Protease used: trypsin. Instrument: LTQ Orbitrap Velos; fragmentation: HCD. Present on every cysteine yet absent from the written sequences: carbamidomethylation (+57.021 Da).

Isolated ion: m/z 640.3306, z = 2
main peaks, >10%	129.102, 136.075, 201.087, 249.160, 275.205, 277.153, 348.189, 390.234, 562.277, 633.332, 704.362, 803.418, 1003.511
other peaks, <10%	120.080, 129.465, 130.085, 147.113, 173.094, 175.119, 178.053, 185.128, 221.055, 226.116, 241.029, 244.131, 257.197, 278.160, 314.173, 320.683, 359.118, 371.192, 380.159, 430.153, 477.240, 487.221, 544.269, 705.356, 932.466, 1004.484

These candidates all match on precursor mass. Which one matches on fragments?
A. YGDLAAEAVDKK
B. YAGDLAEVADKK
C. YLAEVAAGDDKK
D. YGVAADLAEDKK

YLAEVAAGDDKK, option C. A count of matched b and y ions gives 3 for A, 3 for B, 12 for C and 3 for D.

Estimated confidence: 0.99
Peak annotations:
147.113  y1
275.205  y2
390.234  y3
562.277  y5
633.332  y6
704.362  y7
803.418  y8
932.466  y9
1003.511  y10
277.153  b2
348.189  b3
477.240  b4
129.102  y1-H2O
130.085  y1-NH3
257.197  y2-H2O
544.269  y5-H2O
249.160  a2
185.128  int(LA)
201.087  int(AE)
244.131  int(DK)
314.173  int(LAE)
359.118  int(AGDD)
371.192  int(AEVA)
136.075  imm Y